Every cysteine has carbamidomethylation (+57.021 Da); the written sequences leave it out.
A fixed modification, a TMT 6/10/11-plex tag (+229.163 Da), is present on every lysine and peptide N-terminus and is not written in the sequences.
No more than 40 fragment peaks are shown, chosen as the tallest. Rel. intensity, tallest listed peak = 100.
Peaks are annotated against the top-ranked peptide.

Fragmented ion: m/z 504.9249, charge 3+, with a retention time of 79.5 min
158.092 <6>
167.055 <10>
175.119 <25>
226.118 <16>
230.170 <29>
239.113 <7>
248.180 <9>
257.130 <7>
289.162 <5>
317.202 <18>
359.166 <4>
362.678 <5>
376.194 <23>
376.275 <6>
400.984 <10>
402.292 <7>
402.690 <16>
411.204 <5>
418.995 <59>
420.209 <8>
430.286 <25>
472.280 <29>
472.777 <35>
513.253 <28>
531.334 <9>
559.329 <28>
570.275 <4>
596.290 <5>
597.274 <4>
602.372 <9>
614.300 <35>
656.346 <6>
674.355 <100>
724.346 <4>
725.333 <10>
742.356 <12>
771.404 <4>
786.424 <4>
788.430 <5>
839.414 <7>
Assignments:
y1: 175.119
y2: 289.162
y3: 376.194
y4: 513.253
y4++: 257.130
y5: 614.300
y6: 742.356
y7: 839.414
y7++: 420.209
b1: 317.202
b2: 430.286
b3: 559.329
b4: 674.355
b5: 771.404
y1-NH3: 158.092
y3-NH3: 359.166
y5-H2O: 596.290
y5-NH3: 597.274
y6-H2O: 724.346
y6-NH3: 725.333
y6-H2O++: 362.678
y7-H2O++: 411.204
b4-H2O: 656.346
a2: 402.292
a3: 531.334
PQ internal: 226.118
TH internal: 239.113
cleaved tag: 230.170
Likeliest peptide: SLEDPQTHSNR (prob. 99%)
Mods: only the fixed ones
Precursor mass error: -0.2 ppm
Bonds covered: 10 of 10
Source protein: Heat shock protein HSP 90-beta (HSP90AB1, P08238)
Position in protein: 669-679
Taxon: Homo sapiens
Measured neutral mass: 1511.753 Da
Order not shown by the fragments: none

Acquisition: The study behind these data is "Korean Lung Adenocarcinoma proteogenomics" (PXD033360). Taxon: Homo sapiens. Conditions of this sample: material: lung tissue; clinical group: never-smoker lung adenocarcinoma without EGFR or ALK alteration; extract: tryptic peptides, high-pH reversed-phase fraction, global proteome; fraction: 17. The proteins were cleaved with trypsin. Acquisition details: instrument Q Exactive, fragmentation HCD.